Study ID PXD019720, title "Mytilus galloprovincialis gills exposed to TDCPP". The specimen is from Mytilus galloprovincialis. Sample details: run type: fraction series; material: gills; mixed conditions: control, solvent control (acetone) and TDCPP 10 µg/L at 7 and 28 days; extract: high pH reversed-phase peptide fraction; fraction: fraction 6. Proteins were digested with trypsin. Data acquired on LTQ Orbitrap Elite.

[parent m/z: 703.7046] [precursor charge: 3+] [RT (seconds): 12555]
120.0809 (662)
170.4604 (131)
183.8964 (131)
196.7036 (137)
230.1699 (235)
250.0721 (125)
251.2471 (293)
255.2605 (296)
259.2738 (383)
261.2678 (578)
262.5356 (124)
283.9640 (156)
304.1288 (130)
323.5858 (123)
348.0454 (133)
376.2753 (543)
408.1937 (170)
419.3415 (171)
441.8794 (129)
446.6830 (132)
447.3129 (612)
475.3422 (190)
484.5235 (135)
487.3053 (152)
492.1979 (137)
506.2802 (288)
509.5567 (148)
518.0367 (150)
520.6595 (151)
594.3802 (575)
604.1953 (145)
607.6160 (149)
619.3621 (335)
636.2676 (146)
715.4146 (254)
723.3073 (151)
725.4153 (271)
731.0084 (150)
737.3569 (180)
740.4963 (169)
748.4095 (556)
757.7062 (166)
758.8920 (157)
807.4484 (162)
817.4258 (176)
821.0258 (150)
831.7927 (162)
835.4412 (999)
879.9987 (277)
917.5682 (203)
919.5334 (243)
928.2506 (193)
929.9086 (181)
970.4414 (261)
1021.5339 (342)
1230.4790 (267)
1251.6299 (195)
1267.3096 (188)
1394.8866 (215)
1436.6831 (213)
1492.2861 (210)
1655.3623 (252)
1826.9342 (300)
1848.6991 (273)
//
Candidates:
* [TMT6plex]-EFLESVSFSEMFAK[TMT6plex] (99%)
Mods: a TMT 6/10/11-plex tag on the N-terminus and a TMT 6/10/11-plex tag on K14 | Molecular formula: C92[13C]8H151N17[15N]2O28S | Calculated mass: 2108.0906 Da | Mass error: +0.7 ppm | Share of listed intensity explained: 38% | Cleavages seen: 9 of 13 | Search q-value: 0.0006 | Observed mass: 2108.092 Da
Peak annotations:
376.28	y1+
447.31	y2+
594.38	y3+
725.42	y4+
506.28	b2+
619.36	b3+
748.41	b4+
835.44	b5+
1021.53	b7+
737.36	y11-NH3++
817.43	b5-H2O+
807.45	a5+
120.08	imm(F)
230.17	cleaved tag